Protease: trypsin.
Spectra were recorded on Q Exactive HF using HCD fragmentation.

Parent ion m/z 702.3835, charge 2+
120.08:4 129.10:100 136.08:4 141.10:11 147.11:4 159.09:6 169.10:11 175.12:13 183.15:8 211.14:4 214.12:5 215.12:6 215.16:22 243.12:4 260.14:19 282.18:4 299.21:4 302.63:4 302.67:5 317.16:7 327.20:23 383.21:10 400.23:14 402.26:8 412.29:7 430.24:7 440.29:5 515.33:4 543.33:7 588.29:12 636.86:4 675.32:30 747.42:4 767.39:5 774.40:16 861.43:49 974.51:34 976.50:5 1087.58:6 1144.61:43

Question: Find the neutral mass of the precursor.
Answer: It comes to 1402.752 Da, via (m/z − 1.00728) × 2.

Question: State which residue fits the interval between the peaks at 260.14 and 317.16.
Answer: The gap comes to 57.02. The residue that fits is glycine (G), residue mass 57.02.

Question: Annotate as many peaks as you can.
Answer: y1 +R at 175.12 | y3 +PQ at 400.23 | y5 +GM at 588.29 | y6 +S at 675.32 | y7 +V at 774.40 | y8 +S at 861.43 | y9 +L at 974.51 | y11 +GL at 1144.61 | y12^2 +K at 636.86 | b2 +MK at 260.14 | b3 +G at 317.16 | b4 +L at 430.24 | b5 +L at 543.33 | y3-NH3 at 383.21 | b2-NH3 at 243.12 | a4 at 402.26 | a5 at 515.33 | KGL internal at 299.21 | KGLL internal at 412.29

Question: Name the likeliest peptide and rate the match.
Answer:
1) MKGLLSVSGMPQR	very high

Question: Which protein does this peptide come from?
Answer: CobW C-terminal domain-containing protein (LOC100836558, I1IDJ6), residues 377 to 389.

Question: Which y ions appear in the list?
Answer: y1, y3, y5, y6, y7, y8, y9, y11 and y12.

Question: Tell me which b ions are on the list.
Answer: b2, b3, b4 and b5.